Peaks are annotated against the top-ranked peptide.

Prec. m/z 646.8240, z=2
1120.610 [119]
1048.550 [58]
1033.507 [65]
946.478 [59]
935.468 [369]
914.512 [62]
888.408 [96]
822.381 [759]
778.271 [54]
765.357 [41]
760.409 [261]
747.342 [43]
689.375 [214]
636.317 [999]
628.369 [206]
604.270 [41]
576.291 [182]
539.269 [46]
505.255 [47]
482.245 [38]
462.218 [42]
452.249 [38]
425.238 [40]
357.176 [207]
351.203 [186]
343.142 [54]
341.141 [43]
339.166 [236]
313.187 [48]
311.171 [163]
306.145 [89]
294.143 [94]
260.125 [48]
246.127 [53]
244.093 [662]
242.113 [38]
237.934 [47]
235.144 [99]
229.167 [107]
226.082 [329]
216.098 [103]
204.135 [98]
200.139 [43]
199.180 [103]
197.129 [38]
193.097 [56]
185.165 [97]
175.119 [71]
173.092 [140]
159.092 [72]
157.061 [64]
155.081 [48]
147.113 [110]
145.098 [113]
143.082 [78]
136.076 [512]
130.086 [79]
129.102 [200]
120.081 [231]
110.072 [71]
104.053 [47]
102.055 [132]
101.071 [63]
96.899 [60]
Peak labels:
175.119: y1 +R
505.255: y4 +LC[Carbamidomethyl]G
576.291: y5 +A
689.375: y6 +L
760.409: y7 +A
946.478: y8 +W
173.092: b2 +TA
260.125: b3 +S
604.270: b6 +SWA
155.081: b2-H2O
242.113: b3-H2O
145.098: a2
159.092: immonium W
Putative IDs: {"TASSWALALC[Carbamidomethyl]GR": "99%"}
Modifications: carbamidomethylation on C10; Chemical formula: C55H89N17O17S; Precursor error: -0.7 ppm; Bond coverage: 8 of 11; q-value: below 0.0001; Species: Rattus norvegicus; Precursor neutral mass: 1291.633 Da

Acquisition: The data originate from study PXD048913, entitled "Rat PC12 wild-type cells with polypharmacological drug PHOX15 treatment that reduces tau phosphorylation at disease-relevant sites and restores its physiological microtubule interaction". Sample: Rattus norvegicus. Cleavage enzyme: trypsin. The instrument was Q Exactive.